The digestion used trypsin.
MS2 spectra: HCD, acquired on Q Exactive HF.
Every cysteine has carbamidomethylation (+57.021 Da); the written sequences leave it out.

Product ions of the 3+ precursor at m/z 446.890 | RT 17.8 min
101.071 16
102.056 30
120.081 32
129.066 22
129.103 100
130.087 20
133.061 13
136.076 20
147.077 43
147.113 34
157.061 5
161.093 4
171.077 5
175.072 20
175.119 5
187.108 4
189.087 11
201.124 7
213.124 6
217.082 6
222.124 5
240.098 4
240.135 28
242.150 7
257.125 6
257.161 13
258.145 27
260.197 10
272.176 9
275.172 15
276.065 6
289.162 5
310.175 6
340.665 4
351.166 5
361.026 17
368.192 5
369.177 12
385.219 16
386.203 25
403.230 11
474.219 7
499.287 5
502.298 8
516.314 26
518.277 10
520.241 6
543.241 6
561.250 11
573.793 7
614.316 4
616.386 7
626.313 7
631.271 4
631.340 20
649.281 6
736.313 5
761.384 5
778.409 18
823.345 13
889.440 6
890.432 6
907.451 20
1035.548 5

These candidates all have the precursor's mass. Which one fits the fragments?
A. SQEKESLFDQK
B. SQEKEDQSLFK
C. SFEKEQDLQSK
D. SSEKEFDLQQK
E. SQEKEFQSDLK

Answer D: SSEKEFDLQQK. The number of matched b and y ions is 3 for A, 2 for B, 2 for C, 13 for D and 3 for E.

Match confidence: 99%
Peak identities: [(147.113, "y(1)+"), (275.172, "y(2)+"), (403.230, "y(3)+"), (516.314, "y(4)+"), (631.340, "y(5)+"), (778.409, "y(6)+"), (907.451, "y(7)+"), (1035.548, "y(8)+"), (518.277, "y(8)++"), (626.313, "y(10)++"), (175.072, "b(2)+"), (561.250, "b(5)+"), (823.345, "b(7)+"), (129.103, "y(1)-H2O+"), (130.087, "y(1)-NH3+"), (257.161, "y(2)-H2O+"), (258.145, "y(2)-NH3+"), (385.219, "y(3)-H2O+"), (386.203, "y(3)-NH3+"), (499.287, "y(4)-NH3+"), (614.316, "y(5)-NH3+"), (761.384, "y(6)-NH3+"), (889.440, "y(7)-H2O+"), (890.432, "y(7)-NH3+"), (573.793, "y(9)-H2O++"), (157.061, "b(2)-H2O+"), (543.241, "b(5)-H2O+"), (147.077, "a(2)+"), (189.087, "int. SE-CO"), (217.082, "int. SE"), (242.150, "int. LQ"), (257.125, "int. QQ"), (474.219, "int. SEKE"), (520.241, "int. KEFD"), (101.071, "imm(Q)"), (102.056, "imm(E)"), (120.081, "imm(F)")]